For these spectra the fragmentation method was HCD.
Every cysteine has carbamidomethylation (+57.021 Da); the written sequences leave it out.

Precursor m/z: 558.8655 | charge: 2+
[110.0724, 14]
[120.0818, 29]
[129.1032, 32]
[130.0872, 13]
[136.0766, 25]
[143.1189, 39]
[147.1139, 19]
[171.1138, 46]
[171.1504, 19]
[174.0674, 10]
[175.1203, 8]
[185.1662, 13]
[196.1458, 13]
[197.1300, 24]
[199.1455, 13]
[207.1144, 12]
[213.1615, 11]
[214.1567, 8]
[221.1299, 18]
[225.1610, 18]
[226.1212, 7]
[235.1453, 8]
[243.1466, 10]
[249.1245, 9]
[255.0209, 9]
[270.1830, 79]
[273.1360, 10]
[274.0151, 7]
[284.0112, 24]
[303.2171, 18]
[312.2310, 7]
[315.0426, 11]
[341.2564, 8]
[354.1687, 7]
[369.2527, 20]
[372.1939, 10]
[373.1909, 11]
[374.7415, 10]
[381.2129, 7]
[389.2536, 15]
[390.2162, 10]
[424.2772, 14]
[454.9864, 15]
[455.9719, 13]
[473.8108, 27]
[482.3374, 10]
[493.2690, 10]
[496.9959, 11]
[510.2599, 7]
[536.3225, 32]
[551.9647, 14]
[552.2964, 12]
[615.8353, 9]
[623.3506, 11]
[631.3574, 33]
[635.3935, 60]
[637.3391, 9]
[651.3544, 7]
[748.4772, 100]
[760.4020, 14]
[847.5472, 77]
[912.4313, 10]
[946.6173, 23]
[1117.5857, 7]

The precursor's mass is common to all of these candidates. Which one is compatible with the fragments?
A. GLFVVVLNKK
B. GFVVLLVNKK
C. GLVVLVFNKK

C, that is, GLVVLVFNKK.

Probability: 0.99
What each peak is:
120.0818: imm(F)
129.1032: y1-H2O
130.0872: y1-NH3
143.1189: a2
147.1139: y1
171.1138: b2
171.1504: int(VV-CO)
185.1662: int(LV-CO)
199.1455: int(VV)
213.1615: int(LV)
243.1466: int(NK)
270.1830: b3
312.2310: int(LVV)
341.2564: a4
369.2527: b4
374.7415: y6++
389.2536: y3
390.2162: int(FNK)
424.2772: y7++
473.8108: y8++
482.3374: b5
536.3225: y4
635.3935: y5
748.4772: y6
847.5472: y7
946.6173: y8